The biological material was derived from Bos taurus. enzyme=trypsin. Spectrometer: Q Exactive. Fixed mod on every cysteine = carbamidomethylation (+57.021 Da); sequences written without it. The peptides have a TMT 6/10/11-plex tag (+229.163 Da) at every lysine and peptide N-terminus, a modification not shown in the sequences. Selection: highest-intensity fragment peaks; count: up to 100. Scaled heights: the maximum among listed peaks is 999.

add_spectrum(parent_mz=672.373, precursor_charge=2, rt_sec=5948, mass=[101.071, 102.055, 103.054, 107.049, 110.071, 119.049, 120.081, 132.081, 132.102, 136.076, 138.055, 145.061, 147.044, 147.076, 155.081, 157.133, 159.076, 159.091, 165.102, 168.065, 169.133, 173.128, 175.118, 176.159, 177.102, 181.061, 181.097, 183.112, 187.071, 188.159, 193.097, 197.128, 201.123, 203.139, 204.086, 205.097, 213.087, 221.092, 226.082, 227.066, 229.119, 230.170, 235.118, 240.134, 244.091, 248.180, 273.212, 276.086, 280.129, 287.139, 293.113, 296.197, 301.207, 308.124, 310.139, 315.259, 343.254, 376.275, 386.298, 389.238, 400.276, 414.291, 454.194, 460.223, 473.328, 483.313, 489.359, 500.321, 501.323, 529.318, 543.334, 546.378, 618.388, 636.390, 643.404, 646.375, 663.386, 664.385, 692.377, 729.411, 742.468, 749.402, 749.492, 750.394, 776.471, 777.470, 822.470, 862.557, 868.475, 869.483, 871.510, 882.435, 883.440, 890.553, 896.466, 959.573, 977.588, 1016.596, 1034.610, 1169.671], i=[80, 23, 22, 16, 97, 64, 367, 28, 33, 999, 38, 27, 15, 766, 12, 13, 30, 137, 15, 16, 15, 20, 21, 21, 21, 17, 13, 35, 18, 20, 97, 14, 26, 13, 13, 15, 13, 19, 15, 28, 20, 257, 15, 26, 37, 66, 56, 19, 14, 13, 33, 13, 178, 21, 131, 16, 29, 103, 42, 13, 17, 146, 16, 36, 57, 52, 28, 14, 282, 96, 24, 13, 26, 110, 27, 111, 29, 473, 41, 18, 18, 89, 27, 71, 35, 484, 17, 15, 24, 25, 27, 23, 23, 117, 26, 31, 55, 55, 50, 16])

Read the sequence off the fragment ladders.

With m/z 672.373 and charge 2+, the precursor has a neutral mass of 1342.731 Da.

The y-ion series, read from the C-terminus, with a start of 19.018 (water plus a proton):
y1 147.076: +128.058 = Q
y2 310.139: +163.063 = Y
y4 454.194: +144.055 = a gap that may be G + S (this step gives no order)
Subtract the last y ion from the whole peptide (MH+): 889.54 = a gap of unknown composition

b ladder as read from the N-terminus, with a proton (1.007) as the base:
b1 301.207: +300.200 = A with the terminal +229.16
b2 414.291: +113.084 = L/I
b3 501.323: +87.032 = S
b4 664.385: +163.062 = Y
b5 777.470: +113.085 = L/I
b6 890.553: +113.083 = L/I
b7 977.588: +87.035 = S
b8 1034.610: +57.022 = G
MH+ less water exceeds the last b ion by 291.12, corresponding to a gap that may be Q + Y (this step gives no order)

It matches AISYLISGYQ, which is 1342.734 Da by calculation. The steps do not tell L from I, so the letters chosen there are not shown by the ladders.

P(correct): 0.99
Fragment assignments:
* 101.071 = imm Q
* 136.076 = imm Y
* 145.061 = internal SG
* 147.076 = y1
* 173.128 = internal IS-CO
* 183.112 = internal IS-H2O
* 193.097 = internal GY-CO
* 201.123 = internal IS
* 221.092 = internal GY
* 230.170 = tag ion
* 273.212 = a1
* 293.113 = y2-NH3
* 301.207 = b1
* 308.124 = internal SGY
* 310.139 = y2
* 386.298 = a2
* 414.291 = b2
* 454.194 = y4
* 473.328 = a3
* 483.313 = b3-H2O
* 501.323 = b3
* 636.390 = a4
* 646.375 = b4-H2O
* 664.385 = b4
* 777.470 = b5
* 862.557 = a6
* 890.553 = b6
* 959.573 = b7-H2O
* 977.588 = b7
* 1016.596 = b8-H2O
* 1034.610 = b8